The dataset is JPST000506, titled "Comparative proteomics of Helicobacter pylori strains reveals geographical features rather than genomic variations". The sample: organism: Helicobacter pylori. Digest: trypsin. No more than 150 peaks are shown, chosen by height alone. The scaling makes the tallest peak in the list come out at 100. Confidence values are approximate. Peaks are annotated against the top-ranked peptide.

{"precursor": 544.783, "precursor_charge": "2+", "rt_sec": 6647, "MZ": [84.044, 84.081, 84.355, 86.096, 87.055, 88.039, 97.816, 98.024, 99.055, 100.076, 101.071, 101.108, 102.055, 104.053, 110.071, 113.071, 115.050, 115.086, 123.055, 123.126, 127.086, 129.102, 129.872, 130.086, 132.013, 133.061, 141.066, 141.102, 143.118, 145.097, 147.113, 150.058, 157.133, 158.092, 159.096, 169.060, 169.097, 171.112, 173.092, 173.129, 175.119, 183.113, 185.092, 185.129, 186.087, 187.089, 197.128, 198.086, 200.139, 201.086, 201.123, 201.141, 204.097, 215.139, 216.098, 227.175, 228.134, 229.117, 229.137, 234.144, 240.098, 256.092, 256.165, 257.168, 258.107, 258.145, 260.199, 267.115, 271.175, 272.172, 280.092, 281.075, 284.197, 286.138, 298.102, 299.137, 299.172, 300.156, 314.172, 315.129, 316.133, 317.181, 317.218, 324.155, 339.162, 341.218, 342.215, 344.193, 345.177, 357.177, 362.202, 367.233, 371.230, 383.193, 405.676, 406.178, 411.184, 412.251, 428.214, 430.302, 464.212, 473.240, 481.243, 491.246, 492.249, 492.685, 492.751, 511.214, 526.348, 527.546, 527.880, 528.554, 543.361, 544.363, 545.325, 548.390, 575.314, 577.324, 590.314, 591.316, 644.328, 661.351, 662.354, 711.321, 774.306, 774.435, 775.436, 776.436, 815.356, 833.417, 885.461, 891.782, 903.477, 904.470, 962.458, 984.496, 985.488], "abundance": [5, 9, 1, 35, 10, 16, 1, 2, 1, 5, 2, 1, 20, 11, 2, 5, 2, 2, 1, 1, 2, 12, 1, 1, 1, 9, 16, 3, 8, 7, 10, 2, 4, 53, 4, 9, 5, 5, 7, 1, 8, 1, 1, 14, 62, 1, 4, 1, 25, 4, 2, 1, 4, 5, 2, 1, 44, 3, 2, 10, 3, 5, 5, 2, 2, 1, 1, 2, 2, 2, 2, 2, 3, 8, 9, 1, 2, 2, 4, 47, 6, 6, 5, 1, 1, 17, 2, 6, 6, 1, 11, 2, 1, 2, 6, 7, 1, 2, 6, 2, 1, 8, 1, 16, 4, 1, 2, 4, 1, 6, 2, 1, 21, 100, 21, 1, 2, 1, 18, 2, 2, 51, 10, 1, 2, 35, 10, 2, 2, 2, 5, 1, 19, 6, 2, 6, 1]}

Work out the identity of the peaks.
186.087 is b2, 158.092 is a2, 661.351 is y6, 315.129 is b3, 774.435 is y7, 86.096 is imm. L/I, 102.055 is imm. E, 903.477 is y8, 590.314 is y5, 491.246 is y4, 185.129 is IA internal, 129.102 is y1-H2O, 362.202 is y3, 87.055 is a1, 234.144 is y2, 662.354 is y6 isotope, 147.113 is y1, 775.436 is y7 isotope, 298.102 is b3-NH3, 169.060 is b2-NH3, 84.081 is imm. K-NH3, 473.240 is y4-H2O, 143.118 is AV-CO internal, 173.092 is AE-CO internal, 345.177 is y3-NH3, 316.133 is b3 isotope, 344.193 is y3-H2O, 428.214 is b4, 885.461 is y8-H2O, 171.112 is AV internal, 84.044 is imm. E-H2O, 314.172 is AEI internal, 159.096 is a2 isotope, 201.086 is AE internal, 492.249 is y4 isotope, 157.133 is IA-CO internal, 229.117 is VE internal, 284.197 is IAV internal, 240.098 is EQ-H2O internal, 258.107 is EQ internal, 101.071 is imm. Q, 300.156 is AVE internal, 216.098 is QS internal, 591.316 is y5 isotope, 776.436 is y7 2nd isotope, 201.123 is VE-CO internal, 644.328 is y6-NH3, 411.184 is b4-NH3, 357.177 is VEQ internal, 101.108 is imm. K, 187.089 is b2 isotope, 481.243 is b5-H2O, 198.086 is QS-H2O internal, 130.086 is y1-NH3

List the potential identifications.
NAEIAVEQSK, 0.99

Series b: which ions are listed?
b2, b3 and b4.

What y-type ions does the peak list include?
y1, y2, y3, y4, y5, y6, y7 and y8.

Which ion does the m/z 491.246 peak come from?
It is y4 at m/z 491.246: the last 4 residues (EQSK), charge 1+.